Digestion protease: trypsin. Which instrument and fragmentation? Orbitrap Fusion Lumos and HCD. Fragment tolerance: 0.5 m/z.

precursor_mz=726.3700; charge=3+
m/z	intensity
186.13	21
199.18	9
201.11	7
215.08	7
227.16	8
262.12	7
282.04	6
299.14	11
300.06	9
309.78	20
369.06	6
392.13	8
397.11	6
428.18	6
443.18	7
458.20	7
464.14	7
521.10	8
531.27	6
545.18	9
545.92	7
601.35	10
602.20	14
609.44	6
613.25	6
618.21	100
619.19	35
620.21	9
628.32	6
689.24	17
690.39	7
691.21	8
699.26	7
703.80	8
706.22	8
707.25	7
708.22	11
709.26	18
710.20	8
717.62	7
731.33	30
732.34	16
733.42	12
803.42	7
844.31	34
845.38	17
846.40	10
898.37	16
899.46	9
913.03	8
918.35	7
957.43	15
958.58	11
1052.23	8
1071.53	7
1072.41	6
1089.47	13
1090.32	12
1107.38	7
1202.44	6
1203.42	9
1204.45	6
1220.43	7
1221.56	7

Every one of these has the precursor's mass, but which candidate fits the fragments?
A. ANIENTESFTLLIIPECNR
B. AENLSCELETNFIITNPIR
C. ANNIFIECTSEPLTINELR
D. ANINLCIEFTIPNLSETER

A, ANIENTESFTLLIIPECNR. For the b and y ions, the match counts are 13 for A, 5 for B, 3 for C and 2 for D.

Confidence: 0.99
Ions assigned:
m/z 618.21: y5
m/z 619.19: y5 isotope
m/z 844.31: y7
m/z 731.33: y6
m/z 186.13: b2
m/z 309.78: y5++
m/z 845.38: y7 isotope
m/z 732.34: y6 isotope
m/z 957.43: y8
m/z 1089.47: b10-H2O
m/z 299.14: b3
m/z 958.58: y8 isotope
m/z 545.18: b10-H2O++
m/z 521.10: y4
m/z 392.13: y3
m/z 1107.38: b10
m/z 1220.43: b11
m/z 282.04: b3-NH3
m/z 428.18: b4